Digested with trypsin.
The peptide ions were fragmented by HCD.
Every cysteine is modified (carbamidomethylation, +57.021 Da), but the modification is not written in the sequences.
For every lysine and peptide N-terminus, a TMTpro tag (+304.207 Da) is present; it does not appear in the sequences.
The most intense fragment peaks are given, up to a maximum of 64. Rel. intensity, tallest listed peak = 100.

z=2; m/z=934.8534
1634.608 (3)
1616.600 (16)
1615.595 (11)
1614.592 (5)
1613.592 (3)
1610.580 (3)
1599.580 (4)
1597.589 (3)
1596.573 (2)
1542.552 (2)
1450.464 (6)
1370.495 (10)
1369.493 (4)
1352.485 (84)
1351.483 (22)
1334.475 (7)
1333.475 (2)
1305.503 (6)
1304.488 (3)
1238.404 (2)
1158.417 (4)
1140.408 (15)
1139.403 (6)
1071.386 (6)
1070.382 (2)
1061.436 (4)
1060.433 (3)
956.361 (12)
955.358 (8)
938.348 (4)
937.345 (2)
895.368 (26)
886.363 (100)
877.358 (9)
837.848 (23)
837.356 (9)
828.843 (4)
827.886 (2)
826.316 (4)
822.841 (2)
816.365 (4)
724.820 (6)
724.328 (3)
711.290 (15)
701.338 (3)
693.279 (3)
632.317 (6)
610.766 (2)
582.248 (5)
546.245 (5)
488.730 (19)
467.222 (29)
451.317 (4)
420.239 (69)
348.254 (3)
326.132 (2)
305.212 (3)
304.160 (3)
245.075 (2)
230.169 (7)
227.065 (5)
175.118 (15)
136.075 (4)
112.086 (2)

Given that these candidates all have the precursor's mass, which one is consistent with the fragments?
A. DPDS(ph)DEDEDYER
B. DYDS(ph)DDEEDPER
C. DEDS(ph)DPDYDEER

Answer: A

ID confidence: 0.99
Assigned peaks: Imm-R-NH3 (112.09), Imm-Y (136.08), y1 (175.12), y2 (304.16), tag ion (305.21), b1 (420.24), y3 (467.22), y4 (582.25), b3 (632.32), y5-H2O (693.28), b4-H3PO4 (701.34), y5 (711.29), b5-H3PO4 (816.37), y6 (826.32), y7-H2O (937.35), y7 (955.36), b7-H3PO4 (1060.43), b7-H3PO4 isotope (1061.44), y8 (1070.38), y9-H3PO4 (1139.40), b7-H2O (1140.41), b7 (1158.42), y11-H3PO4 (1351.48)